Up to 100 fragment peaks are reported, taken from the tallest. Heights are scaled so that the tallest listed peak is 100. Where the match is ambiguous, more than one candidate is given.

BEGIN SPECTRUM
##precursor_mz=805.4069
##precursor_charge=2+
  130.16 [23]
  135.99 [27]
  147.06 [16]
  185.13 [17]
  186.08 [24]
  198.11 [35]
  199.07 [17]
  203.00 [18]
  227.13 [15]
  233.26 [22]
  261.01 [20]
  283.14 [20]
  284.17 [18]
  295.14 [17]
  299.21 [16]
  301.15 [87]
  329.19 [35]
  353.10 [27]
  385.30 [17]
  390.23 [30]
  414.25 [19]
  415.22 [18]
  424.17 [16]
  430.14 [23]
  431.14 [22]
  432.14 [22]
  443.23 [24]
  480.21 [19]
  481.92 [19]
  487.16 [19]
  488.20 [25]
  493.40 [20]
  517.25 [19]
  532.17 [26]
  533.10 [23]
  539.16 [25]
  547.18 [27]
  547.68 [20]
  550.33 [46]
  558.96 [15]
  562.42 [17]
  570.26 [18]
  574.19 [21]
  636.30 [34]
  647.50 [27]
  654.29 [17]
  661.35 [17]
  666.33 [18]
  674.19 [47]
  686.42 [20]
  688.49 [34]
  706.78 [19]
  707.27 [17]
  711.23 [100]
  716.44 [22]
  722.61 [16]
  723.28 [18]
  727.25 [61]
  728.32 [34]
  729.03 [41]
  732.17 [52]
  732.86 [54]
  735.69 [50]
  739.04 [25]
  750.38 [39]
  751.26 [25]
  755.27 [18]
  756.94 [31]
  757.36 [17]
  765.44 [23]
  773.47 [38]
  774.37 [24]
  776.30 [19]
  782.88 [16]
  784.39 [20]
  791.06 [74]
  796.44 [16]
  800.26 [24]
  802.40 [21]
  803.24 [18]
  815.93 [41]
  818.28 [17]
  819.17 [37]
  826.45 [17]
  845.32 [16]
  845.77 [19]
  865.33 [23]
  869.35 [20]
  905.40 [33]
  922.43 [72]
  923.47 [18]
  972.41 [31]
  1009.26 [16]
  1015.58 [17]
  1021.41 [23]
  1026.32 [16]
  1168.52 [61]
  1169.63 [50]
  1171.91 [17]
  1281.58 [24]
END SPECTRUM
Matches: {"ASGIIFVGDAEQSTSK": "very high"}
Modified residues: none; Calculated mass: 1608.7995 Da; Precursor mass error: -0.2 ppm; Matched intensity: 21%; Bonds covered: 8 of 15; Protein: OstA-like protein (Tery_3195, Q10ZK5); Residues: 327-342; Species: Trichodesmium erythraeum; Order not fixed by the main ion series: A1-I4, A10-E11, Q12-S15
Marked peaks: 147.06 -> y1, 198.11 -> b3-H2O, 329.19 -> b4, 414.25 -> a5, 424.17 -> b5-H2O or y8-H2O 2+, 550.33 -> y5, 661.35 -> y6-H2O, 688.49 -> b7, 750.38 -> y7, 751.26 -> y7 isotope, 796.44 -> prec-H2O 2+, 865.33 -> y8, 922.43 -> y9, 923.47 -> y9 isotope, 1021.41 -> y10, 1168.52 -> y11, 1169.63 -> y11 isotope, 1281.58 -> y12

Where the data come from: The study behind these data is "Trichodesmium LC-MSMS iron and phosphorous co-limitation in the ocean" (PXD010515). The origin of the sample is Trichodesmium erythraeum IMS101. Experimental condition: strain: IMS101. Protease for the digest: trypsin. The instrument used was Orbitrap Fusion. Fragment tolerance: 0.5 m/z.